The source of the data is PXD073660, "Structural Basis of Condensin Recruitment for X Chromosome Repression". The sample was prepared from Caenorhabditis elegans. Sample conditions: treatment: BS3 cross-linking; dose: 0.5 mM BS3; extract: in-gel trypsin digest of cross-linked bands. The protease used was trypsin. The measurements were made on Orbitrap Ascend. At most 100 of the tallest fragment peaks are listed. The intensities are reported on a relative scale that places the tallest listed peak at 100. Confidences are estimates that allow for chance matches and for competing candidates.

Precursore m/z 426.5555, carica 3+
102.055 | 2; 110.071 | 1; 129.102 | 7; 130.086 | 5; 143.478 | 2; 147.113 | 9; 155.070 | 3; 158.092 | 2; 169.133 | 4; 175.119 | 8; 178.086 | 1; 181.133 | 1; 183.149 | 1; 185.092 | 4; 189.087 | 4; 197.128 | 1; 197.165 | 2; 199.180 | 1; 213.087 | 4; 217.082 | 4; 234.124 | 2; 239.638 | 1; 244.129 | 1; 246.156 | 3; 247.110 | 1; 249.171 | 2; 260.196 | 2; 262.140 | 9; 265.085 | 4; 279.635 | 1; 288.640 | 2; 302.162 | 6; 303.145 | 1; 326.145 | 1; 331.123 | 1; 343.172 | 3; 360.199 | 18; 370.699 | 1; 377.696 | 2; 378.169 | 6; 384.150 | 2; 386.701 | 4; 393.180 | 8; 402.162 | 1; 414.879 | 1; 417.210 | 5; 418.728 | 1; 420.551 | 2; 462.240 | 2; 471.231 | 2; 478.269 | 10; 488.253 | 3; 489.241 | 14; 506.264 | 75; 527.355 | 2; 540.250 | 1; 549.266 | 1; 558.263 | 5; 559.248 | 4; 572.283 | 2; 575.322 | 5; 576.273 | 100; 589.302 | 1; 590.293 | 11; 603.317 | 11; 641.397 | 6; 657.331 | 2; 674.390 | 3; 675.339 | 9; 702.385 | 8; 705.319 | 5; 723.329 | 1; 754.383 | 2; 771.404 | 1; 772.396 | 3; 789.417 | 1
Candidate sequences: unassigned